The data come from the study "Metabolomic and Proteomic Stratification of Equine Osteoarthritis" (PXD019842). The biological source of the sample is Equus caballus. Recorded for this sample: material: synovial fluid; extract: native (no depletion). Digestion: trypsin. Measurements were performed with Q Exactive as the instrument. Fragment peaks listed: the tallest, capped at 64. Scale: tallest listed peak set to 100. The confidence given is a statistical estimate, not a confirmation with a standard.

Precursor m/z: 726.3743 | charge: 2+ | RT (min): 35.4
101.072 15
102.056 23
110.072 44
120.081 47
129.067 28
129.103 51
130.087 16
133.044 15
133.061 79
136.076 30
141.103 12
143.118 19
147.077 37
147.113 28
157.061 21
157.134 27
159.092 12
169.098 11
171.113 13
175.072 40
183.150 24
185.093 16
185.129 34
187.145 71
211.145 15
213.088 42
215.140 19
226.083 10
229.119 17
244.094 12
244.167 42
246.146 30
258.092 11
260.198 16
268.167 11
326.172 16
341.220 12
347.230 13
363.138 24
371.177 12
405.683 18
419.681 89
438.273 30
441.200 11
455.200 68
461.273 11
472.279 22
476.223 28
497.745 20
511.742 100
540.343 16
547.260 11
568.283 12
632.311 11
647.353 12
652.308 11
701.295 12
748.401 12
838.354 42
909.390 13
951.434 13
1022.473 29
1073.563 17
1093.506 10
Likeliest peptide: LPC[+57.0215]SENHLALALN
Estimated probability: 99%
PTMs: carbamidomethylation on C3
Molecular formula: C62H102N18O20S
Error: +7.0 ppm
Matched intensity: 36%
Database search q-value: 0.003
Source protein: Albumin (ALB, P35747)
Protein positions: 469-481
Organism: Equus caballus
Specificity: one end was not made by the enzyme
Residues the ladder does not order: L1-P2, S4-N6
Annotated peaks: 511.74 [b9^2+], 419.68 [b7^2+], 133.06 [y1], 110.07 [Imm-H], 838.35 [b7], 246.15 [y2], 1022.47 [b9], 476.22 [b8^2+], 183.15 [a2], 102.06 [Imm-E], 229.12 [y2-NH3], 211.15 [b2], 133.04 [Imm-C(cam)], 951.43 [b8], 371.18 [b3], 568.28 [b10^2+], 701.30 [b6]